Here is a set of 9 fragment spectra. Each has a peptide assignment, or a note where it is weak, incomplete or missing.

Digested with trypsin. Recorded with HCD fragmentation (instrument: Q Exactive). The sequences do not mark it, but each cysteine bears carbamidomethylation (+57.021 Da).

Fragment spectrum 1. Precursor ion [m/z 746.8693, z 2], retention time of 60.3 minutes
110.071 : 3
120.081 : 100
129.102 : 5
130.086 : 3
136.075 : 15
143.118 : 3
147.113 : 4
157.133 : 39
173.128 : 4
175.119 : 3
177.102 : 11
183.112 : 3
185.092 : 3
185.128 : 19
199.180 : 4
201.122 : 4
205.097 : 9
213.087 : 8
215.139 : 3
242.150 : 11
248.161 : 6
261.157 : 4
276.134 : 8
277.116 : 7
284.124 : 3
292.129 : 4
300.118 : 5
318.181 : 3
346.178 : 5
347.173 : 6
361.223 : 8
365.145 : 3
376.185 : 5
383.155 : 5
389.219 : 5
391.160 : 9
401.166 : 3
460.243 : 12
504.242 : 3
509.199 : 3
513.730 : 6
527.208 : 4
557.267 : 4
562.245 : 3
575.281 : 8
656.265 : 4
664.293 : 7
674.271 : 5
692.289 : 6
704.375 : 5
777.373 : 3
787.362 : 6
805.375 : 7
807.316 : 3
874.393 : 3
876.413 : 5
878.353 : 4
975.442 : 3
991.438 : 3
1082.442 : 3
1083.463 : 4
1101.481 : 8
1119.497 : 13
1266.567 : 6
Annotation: 147.113: y1 +K, 205.097: b2 +FG, 391.160: b4 +EG, 504.242: b5 +L, 787.362: b7 +WP, 1119.497: b10 +ATC, 129.102: y1-H2O, 130.086: y1-NH3, 1101.481: b10-H2O, 177.102: a2, 120.081: imm. F
Peptide: FGEGLWPATCNIK (prob. 35%); other (prob. 65%)

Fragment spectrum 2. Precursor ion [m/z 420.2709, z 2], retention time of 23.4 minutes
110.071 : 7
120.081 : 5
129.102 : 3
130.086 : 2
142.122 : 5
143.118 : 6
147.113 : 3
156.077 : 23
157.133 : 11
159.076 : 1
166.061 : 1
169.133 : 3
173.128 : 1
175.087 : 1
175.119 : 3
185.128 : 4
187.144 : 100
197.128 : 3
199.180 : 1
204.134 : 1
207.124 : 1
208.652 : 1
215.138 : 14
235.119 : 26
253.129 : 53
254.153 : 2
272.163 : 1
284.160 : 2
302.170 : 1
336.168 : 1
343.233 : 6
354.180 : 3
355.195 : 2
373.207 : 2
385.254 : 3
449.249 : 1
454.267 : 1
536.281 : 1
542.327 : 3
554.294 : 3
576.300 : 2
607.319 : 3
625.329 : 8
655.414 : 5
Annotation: 147.113: y1 +K, 343.233: y3 +PV, 542.327: y5 +AQ, 655.414: y6 +L, 185.128: b2 +AL, 129.102: y1-H2O, 130.086: y1-NH3, 454.267: y4-NH3, 157.133: a2
Peptide: ALLAQPVK (prob. 70%); other (prob. 30%)

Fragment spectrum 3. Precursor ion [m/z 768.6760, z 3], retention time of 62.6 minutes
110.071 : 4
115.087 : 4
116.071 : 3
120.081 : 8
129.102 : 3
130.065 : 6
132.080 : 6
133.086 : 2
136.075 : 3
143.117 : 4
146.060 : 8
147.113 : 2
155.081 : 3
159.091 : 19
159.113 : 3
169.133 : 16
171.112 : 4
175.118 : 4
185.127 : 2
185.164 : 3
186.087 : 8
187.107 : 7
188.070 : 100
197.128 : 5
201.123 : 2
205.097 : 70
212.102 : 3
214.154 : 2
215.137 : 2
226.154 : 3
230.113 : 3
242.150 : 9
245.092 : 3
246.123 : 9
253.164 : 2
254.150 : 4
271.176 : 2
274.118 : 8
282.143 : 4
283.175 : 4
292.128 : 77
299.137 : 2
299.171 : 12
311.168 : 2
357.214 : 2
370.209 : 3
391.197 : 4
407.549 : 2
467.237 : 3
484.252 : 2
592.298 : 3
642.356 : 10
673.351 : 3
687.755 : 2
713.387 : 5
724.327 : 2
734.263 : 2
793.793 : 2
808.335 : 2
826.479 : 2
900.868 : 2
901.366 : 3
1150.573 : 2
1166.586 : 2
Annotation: no ion series assigned
Peptide: no confident match

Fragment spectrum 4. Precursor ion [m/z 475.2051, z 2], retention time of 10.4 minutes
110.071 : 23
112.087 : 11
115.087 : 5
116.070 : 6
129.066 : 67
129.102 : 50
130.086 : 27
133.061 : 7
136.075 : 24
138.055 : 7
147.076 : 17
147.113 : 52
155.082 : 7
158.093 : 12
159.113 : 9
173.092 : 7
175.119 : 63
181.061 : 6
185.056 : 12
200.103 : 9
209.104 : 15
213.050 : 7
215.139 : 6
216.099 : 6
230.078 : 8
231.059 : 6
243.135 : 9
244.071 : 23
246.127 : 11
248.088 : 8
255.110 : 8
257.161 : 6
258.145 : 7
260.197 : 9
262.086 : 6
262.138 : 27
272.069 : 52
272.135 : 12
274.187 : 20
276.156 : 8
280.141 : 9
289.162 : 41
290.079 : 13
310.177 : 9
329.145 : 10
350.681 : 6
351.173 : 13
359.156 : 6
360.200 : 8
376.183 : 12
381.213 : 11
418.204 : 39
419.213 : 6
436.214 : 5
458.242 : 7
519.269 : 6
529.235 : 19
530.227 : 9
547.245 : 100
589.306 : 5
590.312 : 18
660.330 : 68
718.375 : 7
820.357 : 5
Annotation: 175.119: y1 +R, 289.162: y2 +N, 418.204: y3 +E, 547.245: y4 +E, 660.330: y5 +I, 820.357: y6 +C, 290.079: b2 +EC, 158.093: y1-NH3, 272.135: y2-NH3, 529.235: y4-H2O, 272.069: b2-H2O, 262.086: a2, 112.087: imm. R-NH3
Peptide: ECIEENR (prob. 99%)

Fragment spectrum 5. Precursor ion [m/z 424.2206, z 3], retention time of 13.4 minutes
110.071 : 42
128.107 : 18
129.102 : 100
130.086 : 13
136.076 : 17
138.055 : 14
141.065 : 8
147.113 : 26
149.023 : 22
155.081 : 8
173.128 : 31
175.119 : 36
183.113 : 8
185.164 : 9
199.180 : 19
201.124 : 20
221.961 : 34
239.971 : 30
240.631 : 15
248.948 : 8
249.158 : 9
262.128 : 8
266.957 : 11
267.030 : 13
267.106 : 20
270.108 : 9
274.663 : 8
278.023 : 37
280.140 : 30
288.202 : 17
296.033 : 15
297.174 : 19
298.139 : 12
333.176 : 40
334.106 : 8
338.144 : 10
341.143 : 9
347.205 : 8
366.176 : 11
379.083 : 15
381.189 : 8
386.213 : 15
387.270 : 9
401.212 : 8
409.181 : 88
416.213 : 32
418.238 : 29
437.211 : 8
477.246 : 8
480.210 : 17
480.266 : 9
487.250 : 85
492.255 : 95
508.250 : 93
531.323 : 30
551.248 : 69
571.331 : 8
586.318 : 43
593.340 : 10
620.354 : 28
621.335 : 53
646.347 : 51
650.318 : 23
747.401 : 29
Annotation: 147.113: y1 +K, 333.176: y3 +GE, 480.210: y4 +M[Oxidation], 551.248: y5 +A, 650.318: y6 +V, 280.140: b3 +AAH, 409.181: b4 +E, 508.250: b5 +V, 621.335: b6 +L, 129.102: y1-H2O, 130.086: y1-NH3, 416.213: y4-CH4SO, 586.318: y6-CH4SO, 487.250: y9-H2O++, 262.128: b3-H2O, 381.189: a4, 593.340: a6, 334.106: internal-M[Oxidation]GE, 338.144: internal-AHE, 366.176: internal-HEV, 437.211: internal-AHEV, 110.071: imm. H
Peptide: AAHEVLVAM[Oxidation]GEK (prob. 99%)

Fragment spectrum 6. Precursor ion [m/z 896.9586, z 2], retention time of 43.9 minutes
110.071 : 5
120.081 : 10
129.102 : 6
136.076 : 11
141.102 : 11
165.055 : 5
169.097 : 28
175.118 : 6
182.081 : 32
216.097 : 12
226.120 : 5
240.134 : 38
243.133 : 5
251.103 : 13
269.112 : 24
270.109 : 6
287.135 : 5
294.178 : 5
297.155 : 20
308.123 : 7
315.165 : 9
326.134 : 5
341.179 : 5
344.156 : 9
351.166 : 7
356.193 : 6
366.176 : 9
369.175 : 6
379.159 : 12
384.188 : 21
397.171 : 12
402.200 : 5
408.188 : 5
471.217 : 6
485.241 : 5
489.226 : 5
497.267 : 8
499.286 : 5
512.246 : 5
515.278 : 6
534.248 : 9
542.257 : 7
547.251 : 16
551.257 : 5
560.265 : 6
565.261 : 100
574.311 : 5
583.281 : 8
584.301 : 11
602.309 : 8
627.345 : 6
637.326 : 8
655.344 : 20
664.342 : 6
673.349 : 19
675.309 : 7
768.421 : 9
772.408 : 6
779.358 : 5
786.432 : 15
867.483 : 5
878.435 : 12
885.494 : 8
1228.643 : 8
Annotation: 182.081: y1 +Y, 269.112: y2 +S, 326.134: y3 +G, 397.171: y4 +A, 565.261: y6 +PA, 602.309: b7, 673.349: b8 +A, 786.432: b9 +I, 885.494: b10 +V, 1228.643: b14, 251.103: y2-H2O, 308.123: y3-H2O, 379.159: y4-H2O, 547.251: y6-H2O, 675.309: y7-H2O, 341.179: b4-H2O, 485.241: b6-H2O, 584.301: b7-H2O, 655.344: b8-H2O, 768.421: b9-H2O, 867.483: b10-H2O, 141.102: internal-PA-CO, 169.097: internal-PA, 216.097: internal-SGA, 226.120: internal-QP, 240.134: internal-PAA, 287.135: internal-AAGS, 297.155: internal-AQP, 315.165: internal-SGVA, 344.156: internal-SGAQ, 384.188: internal-PAAGS, 136.076: imm. Y
Peptide: IGTSSGVAIVSGAQPAAGSY (prob. 90%)

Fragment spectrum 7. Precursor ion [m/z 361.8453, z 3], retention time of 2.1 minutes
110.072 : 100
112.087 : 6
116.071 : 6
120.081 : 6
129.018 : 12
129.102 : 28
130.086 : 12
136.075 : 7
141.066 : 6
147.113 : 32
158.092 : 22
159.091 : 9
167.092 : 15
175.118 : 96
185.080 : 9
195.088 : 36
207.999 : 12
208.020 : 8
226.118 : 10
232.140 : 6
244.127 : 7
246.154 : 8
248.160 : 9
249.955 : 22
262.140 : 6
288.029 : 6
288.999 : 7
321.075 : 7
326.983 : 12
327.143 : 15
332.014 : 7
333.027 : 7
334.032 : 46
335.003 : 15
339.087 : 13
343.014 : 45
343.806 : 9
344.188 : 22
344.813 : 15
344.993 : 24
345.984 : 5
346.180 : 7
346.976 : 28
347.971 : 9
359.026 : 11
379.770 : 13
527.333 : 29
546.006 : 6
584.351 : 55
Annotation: no ion series assigned
Peptide: unidentified

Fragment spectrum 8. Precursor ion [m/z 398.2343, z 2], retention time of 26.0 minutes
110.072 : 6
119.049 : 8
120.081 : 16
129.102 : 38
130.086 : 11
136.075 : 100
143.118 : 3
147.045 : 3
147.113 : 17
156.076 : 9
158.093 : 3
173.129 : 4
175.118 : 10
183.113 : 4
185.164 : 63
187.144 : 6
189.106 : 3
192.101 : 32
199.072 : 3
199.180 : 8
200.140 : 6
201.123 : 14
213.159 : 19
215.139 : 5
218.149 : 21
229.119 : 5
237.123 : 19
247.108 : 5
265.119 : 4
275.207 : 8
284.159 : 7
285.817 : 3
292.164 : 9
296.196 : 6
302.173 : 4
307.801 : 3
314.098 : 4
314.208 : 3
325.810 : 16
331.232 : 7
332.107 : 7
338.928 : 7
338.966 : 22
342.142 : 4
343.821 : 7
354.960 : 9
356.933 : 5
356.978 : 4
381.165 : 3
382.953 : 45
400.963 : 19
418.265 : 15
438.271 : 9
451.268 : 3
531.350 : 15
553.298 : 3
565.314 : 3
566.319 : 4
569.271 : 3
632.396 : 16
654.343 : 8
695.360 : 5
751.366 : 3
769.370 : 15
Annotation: 147.113: y1 +K, 218.149: y2 +A, 331.232: y3 +I, 418.265: y4 +S, 531.350: y5 +L, 632.396: y6 +T, 265.119: b2 +YT, 129.102: y1-H2O, 130.086: y1-NH3, 200.140: y2-H2O, 201.123: y2-NH3, 314.208: y3-NH3, 247.108: b2-H2O, 237.123: a2, 284.159: internal-TLS-H2O, 302.173: internal-TLS, 136.075: imm. Y
Peptide: YTLSIAK (prob. 98%)

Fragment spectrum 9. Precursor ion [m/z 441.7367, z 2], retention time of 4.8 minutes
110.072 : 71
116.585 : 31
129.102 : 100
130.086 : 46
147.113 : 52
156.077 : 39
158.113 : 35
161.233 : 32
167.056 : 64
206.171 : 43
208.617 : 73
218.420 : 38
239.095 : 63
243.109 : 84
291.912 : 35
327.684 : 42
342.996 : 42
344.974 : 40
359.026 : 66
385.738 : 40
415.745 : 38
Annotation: no ion series assigned
Peptide: not identified